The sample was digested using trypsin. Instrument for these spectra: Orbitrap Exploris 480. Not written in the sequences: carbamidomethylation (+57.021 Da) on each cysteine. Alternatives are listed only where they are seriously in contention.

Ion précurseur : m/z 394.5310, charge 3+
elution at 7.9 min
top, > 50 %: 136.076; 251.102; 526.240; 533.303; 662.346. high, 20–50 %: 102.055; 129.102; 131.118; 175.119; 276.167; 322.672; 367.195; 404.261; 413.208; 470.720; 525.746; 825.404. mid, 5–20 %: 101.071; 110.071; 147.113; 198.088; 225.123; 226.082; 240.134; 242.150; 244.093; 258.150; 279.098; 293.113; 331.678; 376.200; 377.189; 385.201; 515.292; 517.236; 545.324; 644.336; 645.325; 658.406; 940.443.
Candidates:
1. LQDYEEKTR | 99%
Modified residues: none
Molecular formula: C50H80N14O19
Calculated mass: 1180.5724 Da
Precursor mass error: -1.1 ppm
Explained intensity: 77%
Cleavages seen: 7 of 8
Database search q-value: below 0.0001
Observed mass: 1180.571 Da
Order taken from the database: L1-Q2
Matched peaks:
m/z 526.240: y8-NH3²⁺
m/z 136.076: imm(Y)
m/z 662.346: y5
m/z 533.303: y4
m/z 251.102: int DY-CO
m/z 525.746: y8-H2O²⁺
m/z 413.208: y6²⁺
m/z 404.261: y3
m/z 276.167: y2
m/z 825.404: y6
m/z 470.720: y7²⁺
m/z 175.119: y1
m/z 322.672: y5-H2O²⁺
m/z 102.055: imm(E)
m/z 644.336: y5-H2O
m/z 258.150: y4-H2O²⁺
m/z 101.071: imm(Q)
m/z 293.113: int YE
m/z 244.093: int QD
m/z 279.098: int DY
m/z 940.443: y7
m/z 242.150: b2
m/z 515.292: y4-H2O
m/z 225.123: b2-NH3
m/z 331.678: y5²⁺
m/z 645.325: y5-NH3